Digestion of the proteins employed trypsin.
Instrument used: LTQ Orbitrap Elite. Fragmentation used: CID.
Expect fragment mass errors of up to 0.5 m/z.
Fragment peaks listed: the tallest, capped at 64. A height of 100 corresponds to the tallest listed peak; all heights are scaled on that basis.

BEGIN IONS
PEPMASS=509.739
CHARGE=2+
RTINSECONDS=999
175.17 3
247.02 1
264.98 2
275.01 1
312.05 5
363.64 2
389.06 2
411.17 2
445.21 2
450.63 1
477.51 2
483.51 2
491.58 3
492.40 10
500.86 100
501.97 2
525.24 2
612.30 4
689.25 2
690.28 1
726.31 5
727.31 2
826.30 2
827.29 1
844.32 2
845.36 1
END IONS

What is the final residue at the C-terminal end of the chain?
Arginine (R)

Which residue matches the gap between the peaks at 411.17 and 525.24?
The peaks are 114.07 apart, matching asparagine (N) with residue mass 114.04.

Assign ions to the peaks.
175.17 = y1+, 312.05 = y2+, 411.17 = y3+, 525.24 = y4+, 612.30 = y5+, 726.31 = y6+, 363.64 = y6++, 445.21 = y7++, 844.32 = b7+, 389.06 = b3-H2O+, 689.25 = b6-H2O+, 826.30 = b7-H2O+, 264.98 = a2+, 500.86 = prec-H2O++, 727.31 = y6+ M+1, 845.36 = b7+ M+1

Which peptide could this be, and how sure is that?
1. EYNSNVHR (0.99)

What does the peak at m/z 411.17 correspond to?
m/z 411.17 is identified as y3+, representing the last 3 residues (VHR), charge 1+.

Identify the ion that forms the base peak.
m/z 500.86 represents prec-H2O++, namely the whole peptide after loss of water.